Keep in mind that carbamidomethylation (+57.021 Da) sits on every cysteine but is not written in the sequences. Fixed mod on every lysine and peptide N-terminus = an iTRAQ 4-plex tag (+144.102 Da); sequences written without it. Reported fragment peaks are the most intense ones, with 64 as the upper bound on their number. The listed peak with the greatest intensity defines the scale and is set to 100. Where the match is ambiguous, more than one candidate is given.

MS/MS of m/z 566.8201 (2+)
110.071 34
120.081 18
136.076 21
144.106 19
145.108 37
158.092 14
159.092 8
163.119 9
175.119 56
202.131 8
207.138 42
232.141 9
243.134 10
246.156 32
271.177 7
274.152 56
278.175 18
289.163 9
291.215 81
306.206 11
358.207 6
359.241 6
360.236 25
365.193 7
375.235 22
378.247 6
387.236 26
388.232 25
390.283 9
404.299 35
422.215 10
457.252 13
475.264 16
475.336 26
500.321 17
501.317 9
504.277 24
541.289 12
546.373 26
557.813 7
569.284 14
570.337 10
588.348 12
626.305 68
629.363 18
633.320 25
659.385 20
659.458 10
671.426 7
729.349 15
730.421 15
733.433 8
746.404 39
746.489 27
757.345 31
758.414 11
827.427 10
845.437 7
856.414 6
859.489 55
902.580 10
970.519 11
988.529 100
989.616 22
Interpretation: EILEESLR
Match confidence: 0.99
Mods: only the fixed ones; Calculated monoisotopic mass: 1131.6257 Da; Precursor mass error: -0.1 ppm; Cleavages seen: 7 of 7; Source protein: Programmed cell death 6-interacting protein (Pdcd6ip, Q9WU78); Location: 449-456; Taxon: Mus musculus; Precursor neutral mass: 1131.626 Da
Marked peaks: 175.119 [y1] | 375.235 [y3] | 504.277 [y4] | 633.320 [y5] | 746.404 [y6] | 859.489 [y7] | 274.152 [b1] | 387.236 [b2] | 500.321 [b3] | 629.363 [b4] | 845.437 [b6] | 158.092 [y1-NH3] | 271.177 [y2-NH3] | 358.207 [y3-NH3] | 365.193 [y6-NH3^2] | 827.427 [b6-H2O] | 246.156 [a1] | 359.241 [a2] | 557.813 [parent-H2O^2] | 145.108 [cleaved tag]

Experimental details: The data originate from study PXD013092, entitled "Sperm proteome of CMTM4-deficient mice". The sample was prepared from Mus musculus. Sample details: material: sperm; itraq mix: Cmtm4 knockout and wild type. Digestion protease: trypsin. MS/MS acquired on Q Exactive.